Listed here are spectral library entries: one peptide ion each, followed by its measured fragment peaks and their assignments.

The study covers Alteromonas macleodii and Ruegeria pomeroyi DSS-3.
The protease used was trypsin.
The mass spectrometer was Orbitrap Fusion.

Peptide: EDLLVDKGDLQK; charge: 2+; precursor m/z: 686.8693
175.119 196
185.165 109
199.072 125
199.180 227 "int. LL-CO"
201.123 218 "int. DL-CO"
217.082 139 "a2"
227.066 219 "b2-H2O"
227.176 145 "int. LL"
229.118 466 "int. DL"
235.143 109
245.077 1000 "b2"
258.144 158 "y2-NH3"
260.197 379
312.155 154
328.186 870 "int. LVD"
340.150 214 "b3-H2O"
358.160 862 "b3"
359.264 167
388.255 212 "y3"
425.240 108
427.255 426
440.237 106
453.234 123 "b4-H2O"
471.243 157 "b4"
508.293 132 "y9(2+)"
560.303 277 "y5"
564.835 151 "y10(2+)"
628.331 153
657.320 115
677.866 136 "p-H2O(2+)"
749.368 185
799.394 183
803.425 583 "y7"
902.494 695 "y8"
912.476 109
1015.578 328 "y9"
1041.522 252
1112.557 302
1225.643 127
1226.638 151
Estimated confidence: 99%

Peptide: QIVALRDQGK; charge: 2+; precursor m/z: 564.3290
152.034 114
169.061 359
175.119 139
186.087 718
195.076 121
196.144 442
197.129 289
201.087 152
204.134 151 "y2"
212.103 203
214.155 647 "a2"
218.035 115
224.139 224 "b2-H2O"
242.150 175 "b2"
257.124 196
266.113 99
288.202 107
300.155 134
315.165 129 "y3-NH3"
324.190 123 "b3-NH3"
332.193 96 "y3"
395.228 111 "b4-NH3"
442.230 135
443.759 108 "y8(2+)"
460.240 1000
531.277 513
555.325 452 "p-H2O(2+)"
555.820 557 "p-NH3(2+)"
603.321 109 "y5"
644.361 415
716.405 176 "y6"
743.429 252
758.413 178
779.445 113 "b7-NH3"
787.442 503 "y7"
842.371 95
869.484 96 "y8-NH3"
872.469 211
886.510 855 "y8"
943.509 327
Estimated confidence: 99%